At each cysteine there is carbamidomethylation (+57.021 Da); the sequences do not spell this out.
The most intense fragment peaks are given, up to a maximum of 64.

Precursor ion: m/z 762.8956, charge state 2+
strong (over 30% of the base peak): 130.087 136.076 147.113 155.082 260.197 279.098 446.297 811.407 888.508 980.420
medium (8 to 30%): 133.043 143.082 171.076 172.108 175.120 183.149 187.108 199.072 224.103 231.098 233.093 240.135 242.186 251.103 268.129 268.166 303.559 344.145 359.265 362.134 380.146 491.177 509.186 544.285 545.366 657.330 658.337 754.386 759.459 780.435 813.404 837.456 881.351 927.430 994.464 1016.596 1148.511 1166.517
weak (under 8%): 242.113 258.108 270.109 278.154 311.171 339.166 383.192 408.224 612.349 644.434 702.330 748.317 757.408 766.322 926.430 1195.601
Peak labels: 147.113 is y1; 136.076 is Imm-Y; 260.197 is y2; 130.087 is y1-NH3; 279.098 is b2; 888.508 is y8; 446.297 is y4; 980.420 is b8; 251.103 is a2; 1016.596 is y9; 881.351 is b7; 362.134 is b3-H2O; 380.146 is b3; 759.459 is y7; 187.108 is int. VS; 545.366 is y5; 754.386 is parent-NH3++; 242.186 is y2-H2O; 1148.511 is b10-H2O; 344.145 is int. EDV; 231.098 is int. TE; 491.177 is b4-H2O; 359.265 is y3; 509.186 is b4; 1166.517 is b10; 748.317 is b6-H2O; 766.322 is b6; 644.434 is y6
Top candidate: YDTEKEDVVSVLK (99%)
Chemical formula: C67H109N15O25; Mass error: +3.1 ppm; Share of listed intensity explained: 62%; Backbone bonds with an ion: 11 of 12; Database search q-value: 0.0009; Source protein: Matrix metallopeptidase 20 (MMP20, F7BFH0); Protein positions: 464-476; Organism: Equus caballus; Neutral mass: 1523.777 Da

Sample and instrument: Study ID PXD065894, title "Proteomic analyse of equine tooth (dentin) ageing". The sample originates from Equus caballus. Conditions of this sample: material: dentin. Digestion was done with trypsin. For these measurements the instrument was Q Exactive HF.